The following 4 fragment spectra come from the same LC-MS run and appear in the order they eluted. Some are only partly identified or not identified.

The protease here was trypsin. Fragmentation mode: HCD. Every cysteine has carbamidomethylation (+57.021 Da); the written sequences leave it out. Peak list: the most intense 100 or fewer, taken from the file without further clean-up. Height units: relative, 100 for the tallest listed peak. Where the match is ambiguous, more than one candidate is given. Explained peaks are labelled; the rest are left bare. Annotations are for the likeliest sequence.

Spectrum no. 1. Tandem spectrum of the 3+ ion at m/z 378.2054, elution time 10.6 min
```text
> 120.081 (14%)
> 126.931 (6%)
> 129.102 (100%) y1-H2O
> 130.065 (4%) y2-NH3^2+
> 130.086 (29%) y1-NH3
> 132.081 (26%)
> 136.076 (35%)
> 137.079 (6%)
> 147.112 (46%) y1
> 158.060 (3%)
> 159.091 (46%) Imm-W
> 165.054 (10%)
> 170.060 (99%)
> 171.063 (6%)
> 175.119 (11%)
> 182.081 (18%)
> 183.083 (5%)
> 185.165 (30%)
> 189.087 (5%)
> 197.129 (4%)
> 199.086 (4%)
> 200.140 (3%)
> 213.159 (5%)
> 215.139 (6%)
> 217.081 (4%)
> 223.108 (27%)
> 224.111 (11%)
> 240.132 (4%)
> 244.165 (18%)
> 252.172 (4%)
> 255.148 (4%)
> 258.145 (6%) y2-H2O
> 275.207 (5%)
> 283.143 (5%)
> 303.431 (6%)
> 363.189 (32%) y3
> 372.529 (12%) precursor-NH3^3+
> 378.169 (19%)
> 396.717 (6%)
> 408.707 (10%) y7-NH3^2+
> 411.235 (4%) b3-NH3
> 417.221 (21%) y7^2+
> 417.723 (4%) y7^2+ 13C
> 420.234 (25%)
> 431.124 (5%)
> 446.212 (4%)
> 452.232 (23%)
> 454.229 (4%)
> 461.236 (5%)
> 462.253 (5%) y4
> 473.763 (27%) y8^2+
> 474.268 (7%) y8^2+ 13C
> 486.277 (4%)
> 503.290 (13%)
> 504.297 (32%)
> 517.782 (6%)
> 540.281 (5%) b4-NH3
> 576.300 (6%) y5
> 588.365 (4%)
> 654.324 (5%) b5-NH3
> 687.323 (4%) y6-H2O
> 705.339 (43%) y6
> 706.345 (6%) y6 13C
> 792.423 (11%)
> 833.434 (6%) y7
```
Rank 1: WLKENVSEK
Match confidence: 0.99
Chemical formula: C51H81N13O16 | Matched intensity: 44% | Cleavages seen: 7 of 8 | Stretches of unproven order: S7-E8

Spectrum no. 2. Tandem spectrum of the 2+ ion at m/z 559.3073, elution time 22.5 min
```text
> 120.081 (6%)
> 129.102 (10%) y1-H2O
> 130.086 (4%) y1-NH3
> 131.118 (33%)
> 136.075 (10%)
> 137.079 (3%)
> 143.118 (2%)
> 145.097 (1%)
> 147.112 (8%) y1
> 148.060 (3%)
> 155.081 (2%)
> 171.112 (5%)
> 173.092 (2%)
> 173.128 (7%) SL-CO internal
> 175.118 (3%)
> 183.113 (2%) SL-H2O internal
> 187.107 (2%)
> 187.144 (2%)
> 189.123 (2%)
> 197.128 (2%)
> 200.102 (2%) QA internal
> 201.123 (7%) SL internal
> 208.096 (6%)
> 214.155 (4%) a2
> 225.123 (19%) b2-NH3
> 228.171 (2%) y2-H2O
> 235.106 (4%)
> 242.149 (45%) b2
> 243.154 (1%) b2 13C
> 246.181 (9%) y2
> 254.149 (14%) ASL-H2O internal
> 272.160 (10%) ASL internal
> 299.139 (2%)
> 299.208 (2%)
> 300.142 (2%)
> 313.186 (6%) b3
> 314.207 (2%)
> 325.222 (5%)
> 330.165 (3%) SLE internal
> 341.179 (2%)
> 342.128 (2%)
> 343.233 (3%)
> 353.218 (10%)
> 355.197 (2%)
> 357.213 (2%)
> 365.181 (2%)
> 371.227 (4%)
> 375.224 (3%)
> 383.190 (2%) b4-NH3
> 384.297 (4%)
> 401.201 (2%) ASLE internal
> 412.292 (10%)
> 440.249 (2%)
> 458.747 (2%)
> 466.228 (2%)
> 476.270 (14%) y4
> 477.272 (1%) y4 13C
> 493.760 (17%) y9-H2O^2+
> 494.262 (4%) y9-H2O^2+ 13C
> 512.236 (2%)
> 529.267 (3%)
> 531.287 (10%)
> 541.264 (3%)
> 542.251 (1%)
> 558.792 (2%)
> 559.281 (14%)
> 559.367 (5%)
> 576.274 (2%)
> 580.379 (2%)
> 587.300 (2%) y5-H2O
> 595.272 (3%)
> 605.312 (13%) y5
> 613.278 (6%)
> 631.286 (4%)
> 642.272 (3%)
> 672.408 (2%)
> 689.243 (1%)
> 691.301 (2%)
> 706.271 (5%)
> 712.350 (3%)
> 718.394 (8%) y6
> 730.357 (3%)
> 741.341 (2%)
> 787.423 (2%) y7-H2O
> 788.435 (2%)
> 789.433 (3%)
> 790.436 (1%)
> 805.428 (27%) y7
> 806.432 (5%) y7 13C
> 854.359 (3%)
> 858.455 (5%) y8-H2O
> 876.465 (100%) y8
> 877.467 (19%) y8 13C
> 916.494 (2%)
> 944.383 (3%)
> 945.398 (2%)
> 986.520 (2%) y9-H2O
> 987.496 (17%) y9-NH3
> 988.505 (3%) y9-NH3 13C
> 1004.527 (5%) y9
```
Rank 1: LQASLEETVK
Match confidence: 0.95
Chemical formula: C48H84N12O18 | Matched intensity: 62% | Cleavages seen: 8 of 9 | Stretches of unproven order: E7-T8
Another precursor seems to contribute: KGLIPAM(+15.99)QDE/2 at m/z 559.28, with y1 148.060, b3 299.208, b4 412.292, b6 580.379, y6 706.271

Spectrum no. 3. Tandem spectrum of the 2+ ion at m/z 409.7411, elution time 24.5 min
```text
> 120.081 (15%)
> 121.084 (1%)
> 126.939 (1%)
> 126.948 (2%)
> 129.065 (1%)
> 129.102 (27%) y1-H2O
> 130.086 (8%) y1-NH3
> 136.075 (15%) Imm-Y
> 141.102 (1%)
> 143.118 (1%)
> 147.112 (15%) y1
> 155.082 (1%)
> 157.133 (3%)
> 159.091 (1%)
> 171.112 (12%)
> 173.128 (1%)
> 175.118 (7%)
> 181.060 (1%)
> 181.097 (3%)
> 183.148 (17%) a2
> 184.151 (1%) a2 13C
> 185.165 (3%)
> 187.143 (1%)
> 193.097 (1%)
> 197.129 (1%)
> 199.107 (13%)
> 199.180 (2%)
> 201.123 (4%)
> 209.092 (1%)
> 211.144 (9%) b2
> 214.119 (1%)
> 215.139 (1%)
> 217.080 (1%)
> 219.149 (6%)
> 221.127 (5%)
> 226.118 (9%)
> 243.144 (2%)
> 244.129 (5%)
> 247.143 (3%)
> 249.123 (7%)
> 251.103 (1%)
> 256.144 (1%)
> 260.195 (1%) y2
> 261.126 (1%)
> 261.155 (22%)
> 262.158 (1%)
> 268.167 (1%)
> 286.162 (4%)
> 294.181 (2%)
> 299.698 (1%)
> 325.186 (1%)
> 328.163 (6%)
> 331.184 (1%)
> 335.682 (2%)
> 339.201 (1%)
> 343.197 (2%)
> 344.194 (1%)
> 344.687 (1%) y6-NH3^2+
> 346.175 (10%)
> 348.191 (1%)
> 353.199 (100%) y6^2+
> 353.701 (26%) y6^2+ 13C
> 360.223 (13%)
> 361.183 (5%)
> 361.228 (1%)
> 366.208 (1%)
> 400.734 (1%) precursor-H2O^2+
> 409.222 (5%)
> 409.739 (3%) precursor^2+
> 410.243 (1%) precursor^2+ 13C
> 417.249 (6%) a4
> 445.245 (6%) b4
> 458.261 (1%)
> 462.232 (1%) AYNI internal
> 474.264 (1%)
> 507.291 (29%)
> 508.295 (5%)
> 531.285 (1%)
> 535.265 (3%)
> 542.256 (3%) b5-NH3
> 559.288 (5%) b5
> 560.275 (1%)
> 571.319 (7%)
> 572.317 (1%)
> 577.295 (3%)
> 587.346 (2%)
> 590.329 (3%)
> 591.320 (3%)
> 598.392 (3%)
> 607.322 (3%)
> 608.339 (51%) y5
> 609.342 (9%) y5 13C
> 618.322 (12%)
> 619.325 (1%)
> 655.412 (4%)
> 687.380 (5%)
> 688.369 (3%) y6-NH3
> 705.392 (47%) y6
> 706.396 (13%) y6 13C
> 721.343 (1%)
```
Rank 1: LPAYNIK
Match confidence: 0.75

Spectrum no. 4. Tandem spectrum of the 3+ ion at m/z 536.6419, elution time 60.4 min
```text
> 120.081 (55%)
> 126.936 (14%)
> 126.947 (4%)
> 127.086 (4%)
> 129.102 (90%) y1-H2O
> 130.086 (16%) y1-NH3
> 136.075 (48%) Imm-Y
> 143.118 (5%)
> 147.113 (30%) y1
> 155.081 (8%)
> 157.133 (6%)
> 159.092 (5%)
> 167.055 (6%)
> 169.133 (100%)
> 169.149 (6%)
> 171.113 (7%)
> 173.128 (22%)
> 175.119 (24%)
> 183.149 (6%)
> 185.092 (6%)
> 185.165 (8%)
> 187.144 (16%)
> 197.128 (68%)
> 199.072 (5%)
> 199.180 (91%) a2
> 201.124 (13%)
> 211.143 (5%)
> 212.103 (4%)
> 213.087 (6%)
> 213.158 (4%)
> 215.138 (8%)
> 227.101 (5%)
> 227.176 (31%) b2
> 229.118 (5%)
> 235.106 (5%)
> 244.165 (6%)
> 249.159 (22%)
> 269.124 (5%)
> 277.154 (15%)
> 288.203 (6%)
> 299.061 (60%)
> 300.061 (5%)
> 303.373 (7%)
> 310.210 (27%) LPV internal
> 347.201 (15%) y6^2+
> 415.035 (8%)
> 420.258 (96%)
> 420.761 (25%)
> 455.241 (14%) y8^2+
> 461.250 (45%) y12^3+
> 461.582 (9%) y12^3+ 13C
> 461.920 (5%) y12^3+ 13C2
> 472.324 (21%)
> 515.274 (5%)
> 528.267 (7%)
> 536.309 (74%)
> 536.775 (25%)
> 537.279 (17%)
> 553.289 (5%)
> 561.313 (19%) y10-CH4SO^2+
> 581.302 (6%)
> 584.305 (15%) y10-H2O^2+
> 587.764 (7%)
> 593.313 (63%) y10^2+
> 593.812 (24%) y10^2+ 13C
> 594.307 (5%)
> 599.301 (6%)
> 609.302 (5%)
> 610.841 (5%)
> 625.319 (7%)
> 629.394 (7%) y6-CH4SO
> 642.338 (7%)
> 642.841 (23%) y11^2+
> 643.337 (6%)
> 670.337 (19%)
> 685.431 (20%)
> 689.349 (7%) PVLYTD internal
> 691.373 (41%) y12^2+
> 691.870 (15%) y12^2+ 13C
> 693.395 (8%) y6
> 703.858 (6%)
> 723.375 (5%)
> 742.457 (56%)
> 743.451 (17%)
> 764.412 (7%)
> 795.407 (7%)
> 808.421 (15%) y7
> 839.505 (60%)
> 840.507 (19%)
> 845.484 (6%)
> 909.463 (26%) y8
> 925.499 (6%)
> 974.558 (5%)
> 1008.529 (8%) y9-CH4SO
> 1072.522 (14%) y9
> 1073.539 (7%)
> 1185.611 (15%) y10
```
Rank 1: LLPVLYTDGLKM(+15.99)TK
Match confidence: 0.99
Chemical formula: C74H126N16O21S | Matched intensity: 39% | Cleavages seen: 8 of 13 | Stretches of unproven order: G9-T13